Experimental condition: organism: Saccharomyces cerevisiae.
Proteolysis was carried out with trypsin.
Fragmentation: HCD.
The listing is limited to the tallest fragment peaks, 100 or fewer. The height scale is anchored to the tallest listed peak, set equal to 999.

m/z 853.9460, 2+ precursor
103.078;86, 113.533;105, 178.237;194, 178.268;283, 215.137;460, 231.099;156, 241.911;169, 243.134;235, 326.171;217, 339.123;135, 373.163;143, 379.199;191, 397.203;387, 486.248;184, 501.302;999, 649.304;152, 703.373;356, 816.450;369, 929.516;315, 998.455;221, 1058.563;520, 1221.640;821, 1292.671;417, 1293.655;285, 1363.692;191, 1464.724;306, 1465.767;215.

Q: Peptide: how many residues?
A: It has 15 residues.

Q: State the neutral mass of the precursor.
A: 1705.877 Da, calculated as (m/z − 1.00728) × 2.

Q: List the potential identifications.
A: EITAAYEILSDPEKK
Estimated confidence: very high

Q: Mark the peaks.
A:
501.302  y4
703.373  y6
816.450  y7
929.516  y8
1058.563  y9
1221.640  y10
1292.671  y11
1363.692  y12
243.134  b2
486.248  b5
326.171  b3-18
397.203  b4-18
215.137  a2

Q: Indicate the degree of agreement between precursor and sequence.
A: The calculated m/z equals 853.9460; accordingly, the error equals 0.0 ppm.

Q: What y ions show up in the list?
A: y4, y6, y7, y8, y9, y10, y11 and y12.